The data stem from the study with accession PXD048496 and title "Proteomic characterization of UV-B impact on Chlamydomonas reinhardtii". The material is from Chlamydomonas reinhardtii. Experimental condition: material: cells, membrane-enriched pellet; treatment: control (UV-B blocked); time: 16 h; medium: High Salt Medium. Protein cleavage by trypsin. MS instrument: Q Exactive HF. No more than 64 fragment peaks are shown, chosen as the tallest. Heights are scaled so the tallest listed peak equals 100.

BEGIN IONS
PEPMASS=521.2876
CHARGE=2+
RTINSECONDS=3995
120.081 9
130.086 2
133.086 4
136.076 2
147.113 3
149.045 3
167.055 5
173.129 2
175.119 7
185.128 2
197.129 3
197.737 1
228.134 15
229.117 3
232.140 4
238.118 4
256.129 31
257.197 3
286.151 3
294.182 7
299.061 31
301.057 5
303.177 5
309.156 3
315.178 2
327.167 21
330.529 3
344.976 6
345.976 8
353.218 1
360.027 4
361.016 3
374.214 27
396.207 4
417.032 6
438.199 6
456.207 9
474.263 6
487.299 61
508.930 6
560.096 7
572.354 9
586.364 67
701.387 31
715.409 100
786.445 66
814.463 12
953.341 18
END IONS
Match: [Formyl]-NLAEVIAAGR (very likely, 85%); else anything else (long shot, 15%)
Formula: C44H76N14O15
Calculated monoisotopic mass: 1040.5615 Da
Error: -0.8 ppm
Source protein: Uncharacterized protein (CHLRE_02g143050v5, A8J0R4)
Residues: 50-59
Observed mass: 1040.561 Da
Residues the ladder does not order: N1-L2
Fragment assignments: 715.409 -> y7+; 586.364 -> y6+; 786.445 -> y8+; 487.299 -> y5+; 256.129 -> b2+; 374.214 -> y4+; 327.167 -> b3+; 228.134 -> a2+; 456.207 -> b4+; 175.119 -> y1+; 438.199 -> b4-H2O+; 303.177 -> y3+; 232.140 -> y2+; 238.118 -> b2-H2O+; 286.151 -> y3-NH3+; 229.117 -> int(EV); 309.156 -> b3-H2O+; 185.128 -> int(LA)